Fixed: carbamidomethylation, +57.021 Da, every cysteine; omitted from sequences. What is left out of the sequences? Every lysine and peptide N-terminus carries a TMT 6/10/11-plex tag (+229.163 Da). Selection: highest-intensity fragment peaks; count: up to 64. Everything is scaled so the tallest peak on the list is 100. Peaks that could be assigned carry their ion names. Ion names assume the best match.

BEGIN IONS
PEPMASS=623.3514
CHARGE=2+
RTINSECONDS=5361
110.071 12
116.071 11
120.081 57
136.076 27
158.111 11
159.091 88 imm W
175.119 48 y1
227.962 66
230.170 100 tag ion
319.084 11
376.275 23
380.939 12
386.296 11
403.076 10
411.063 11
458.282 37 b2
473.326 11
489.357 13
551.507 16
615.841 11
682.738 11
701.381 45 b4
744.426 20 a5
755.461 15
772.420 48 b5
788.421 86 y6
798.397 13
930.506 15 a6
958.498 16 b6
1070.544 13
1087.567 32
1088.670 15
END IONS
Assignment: LDWGAWIR (0.98)
Modifications: only the fixed ones
Explained intensity: 55%
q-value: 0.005
Protein: Large ribosomal subunit protein bL35m (mRpL35, Q8MS27)
Species: Drosophila melanogaster
Precursor neutral mass: 1244.688 Da
Residues the ladder does not order: L1-D2, W3-G4

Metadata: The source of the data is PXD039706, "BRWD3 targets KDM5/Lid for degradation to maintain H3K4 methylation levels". The sample was obtained from Drosophila melanogaster. The proteins were cleaved with trypsin. The fragmentation method was HCD, and the measurements were made on Orbitrap Fusion.